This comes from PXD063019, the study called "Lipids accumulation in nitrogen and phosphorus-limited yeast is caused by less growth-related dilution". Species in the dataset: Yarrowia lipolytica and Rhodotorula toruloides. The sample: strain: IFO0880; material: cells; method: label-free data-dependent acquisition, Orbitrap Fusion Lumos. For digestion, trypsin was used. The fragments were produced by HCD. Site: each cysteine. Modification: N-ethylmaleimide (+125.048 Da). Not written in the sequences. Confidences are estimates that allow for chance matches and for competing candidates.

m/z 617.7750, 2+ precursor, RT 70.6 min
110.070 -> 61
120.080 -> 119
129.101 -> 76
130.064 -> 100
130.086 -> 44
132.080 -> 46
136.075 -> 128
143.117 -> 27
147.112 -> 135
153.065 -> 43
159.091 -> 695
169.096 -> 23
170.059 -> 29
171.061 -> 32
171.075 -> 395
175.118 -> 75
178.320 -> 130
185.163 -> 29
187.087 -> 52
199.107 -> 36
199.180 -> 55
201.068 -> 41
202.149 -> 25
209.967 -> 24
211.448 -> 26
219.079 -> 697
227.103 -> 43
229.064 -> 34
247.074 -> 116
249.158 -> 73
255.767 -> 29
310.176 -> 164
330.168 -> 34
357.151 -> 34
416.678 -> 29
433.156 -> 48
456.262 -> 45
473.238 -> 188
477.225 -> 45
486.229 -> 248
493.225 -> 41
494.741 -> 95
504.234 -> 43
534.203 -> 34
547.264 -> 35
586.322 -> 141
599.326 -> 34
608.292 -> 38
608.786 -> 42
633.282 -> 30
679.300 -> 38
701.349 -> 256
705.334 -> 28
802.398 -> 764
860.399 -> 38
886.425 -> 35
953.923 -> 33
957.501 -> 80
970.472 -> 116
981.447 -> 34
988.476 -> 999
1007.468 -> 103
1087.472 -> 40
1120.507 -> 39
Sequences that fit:
1) DMWTDIYYK: very high
Modifications: none | Molecular formula: C58H79N11O17S | Calculated mass: 1233.5376 Da | Precursor mass error: -1.8 ppm | Explained intensity: 68% | Bonds covered: 7 of 8 | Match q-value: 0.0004 | Neutral mass: 1233.535 Da
Matched peaks:
y1: 147.112
y2: 310.176
y3: 473.238
y4: 586.322
y5: 701.349
y6: 802.398
y7: 988.476
y7++: 494.741
b2: 247.074
b3: 433.156
b4: 534.203
y1-H2O: 129.101
y1-NH3: 130.086
y7-H2O: 970.472
y7-NH3++: 486.229
b2-H2O: 229.064
a2: 219.079
TDI internal: 330.168
TDIY internal: 493.225
immonium Y: 136.075
immonium W: 159.091